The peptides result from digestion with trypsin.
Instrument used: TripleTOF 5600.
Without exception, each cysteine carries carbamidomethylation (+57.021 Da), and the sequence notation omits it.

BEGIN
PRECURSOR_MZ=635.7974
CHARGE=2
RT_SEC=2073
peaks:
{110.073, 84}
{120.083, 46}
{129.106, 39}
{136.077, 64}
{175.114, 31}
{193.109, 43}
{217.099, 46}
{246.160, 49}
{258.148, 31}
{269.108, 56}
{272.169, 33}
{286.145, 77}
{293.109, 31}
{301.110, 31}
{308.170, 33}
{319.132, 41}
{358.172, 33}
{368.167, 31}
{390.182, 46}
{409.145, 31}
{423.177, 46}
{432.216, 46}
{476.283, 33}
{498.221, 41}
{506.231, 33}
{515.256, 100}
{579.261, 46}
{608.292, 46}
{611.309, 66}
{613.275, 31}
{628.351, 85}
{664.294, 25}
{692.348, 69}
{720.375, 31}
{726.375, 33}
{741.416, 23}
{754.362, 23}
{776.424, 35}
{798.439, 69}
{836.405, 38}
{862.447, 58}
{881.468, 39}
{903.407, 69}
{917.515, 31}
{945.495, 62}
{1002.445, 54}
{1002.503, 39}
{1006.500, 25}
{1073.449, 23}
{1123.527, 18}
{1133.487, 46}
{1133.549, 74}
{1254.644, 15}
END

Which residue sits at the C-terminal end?
R, arginine.

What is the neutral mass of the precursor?
With 1.00728 as the proton mass, (m/z − 1.00728) × 2 = 1269.580 Da.

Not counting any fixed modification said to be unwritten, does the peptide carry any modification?
Yes, as follows: oxidation on M3 and oxidation on M7.

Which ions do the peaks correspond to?
imm. F: 120.083
y2: 246.160
y3-NH3: 358.172
y4: 432.216
y5-CH4SO: 515.256
b5: 579.261
b6-CH4SO: 628.351
b6: 692.348
y8: 862.447
y10: 1123.527

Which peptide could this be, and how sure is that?
FNM[Oxidation]GLLM[Oxidation]GEAR, probability 0.99

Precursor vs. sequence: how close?
We calculate m/z 635.7996, so the error is -3.4 ppm.

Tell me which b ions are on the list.
b5 and b6.

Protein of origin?
Glutamine--tRNA ligase (Qars1, Q8BML9), residues 144 to 154.

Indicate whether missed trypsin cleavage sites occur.
No.